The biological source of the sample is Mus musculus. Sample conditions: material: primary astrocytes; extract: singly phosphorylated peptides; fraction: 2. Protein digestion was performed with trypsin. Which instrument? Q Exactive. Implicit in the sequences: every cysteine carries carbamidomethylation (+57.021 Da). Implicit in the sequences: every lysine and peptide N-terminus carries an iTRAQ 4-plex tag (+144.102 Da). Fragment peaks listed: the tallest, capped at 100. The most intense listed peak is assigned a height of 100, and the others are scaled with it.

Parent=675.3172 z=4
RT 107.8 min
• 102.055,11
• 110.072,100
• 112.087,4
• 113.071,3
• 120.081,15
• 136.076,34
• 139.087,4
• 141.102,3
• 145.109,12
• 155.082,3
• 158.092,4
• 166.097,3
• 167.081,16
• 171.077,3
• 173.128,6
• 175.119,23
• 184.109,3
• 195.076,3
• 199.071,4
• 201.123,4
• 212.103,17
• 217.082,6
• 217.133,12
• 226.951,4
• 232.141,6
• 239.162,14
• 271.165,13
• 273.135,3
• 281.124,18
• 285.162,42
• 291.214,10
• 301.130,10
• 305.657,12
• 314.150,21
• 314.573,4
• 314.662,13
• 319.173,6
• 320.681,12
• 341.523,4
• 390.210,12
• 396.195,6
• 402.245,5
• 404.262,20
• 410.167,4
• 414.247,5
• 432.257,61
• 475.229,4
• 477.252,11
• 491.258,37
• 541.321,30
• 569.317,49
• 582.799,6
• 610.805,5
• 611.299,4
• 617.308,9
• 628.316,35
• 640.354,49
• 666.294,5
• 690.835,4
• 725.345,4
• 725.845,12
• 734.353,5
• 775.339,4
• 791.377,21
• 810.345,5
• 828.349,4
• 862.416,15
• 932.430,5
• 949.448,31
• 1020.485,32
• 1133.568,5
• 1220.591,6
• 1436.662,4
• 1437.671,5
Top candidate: SSLHAPFS(ph)PNSESLASAYHTNTR (prob. 99%)
PTMs: phosphorylation on S8 | Molecular formula: C110[13C]3H173N33[15N]O41P | Error: +3.4 ppm | Intensity explained: 80%
Fragment assignments: imm H = 110.072 | b3 = 432.257 | b4 = 569.317 | b5 = 640.354 | b4^2 = 285.162 | y4 = 491.258 | y5 = 628.316 | imm Y = 136.076 | y9 = 1020.485 | y8 = 949.448 | a4 = 541.321 | y1 = 175.119 | y6 = 791.377 | a3 = 404.262 | int(PN) = 212.103 | imm F = 120.081 | y7 = 862.416 | y5^2 = 314.662 | tag ion = 145.109 | b5^2 = 320.681 | y5-H2O^2 = 305.657 | y3 = 390.210 | b8-H3PO4^2 = 477.252 | imm E = 102.055 | int(YH) = 301.130 | int(SE) = 217.082 | b2 = 319.173 | int(SL-CO) = 173.128 | b10-H3PO4^2 = 582.799 | y11 = 1220.591 | b1 = 232.141 | y6^2 = 396.195 | b3-H2O = 414.247 | y10 = 1133.568 | y8-NH3 = 932.430 | y11^2 = 610.805 | b13-H3PO4^2 = 734.353 | b11-H2O^2 = 666.294 | int(SE-H2O) = 199.071 | int(SL) = 201.123 | y8^2 = 475.229 | imm R-NH3 = 112.087 | y1-NH3 = 158.092 | b12-H3PO4^2 = 690.835 | int(PN-CO) = 184.109 | int(YH-CO) = 273.135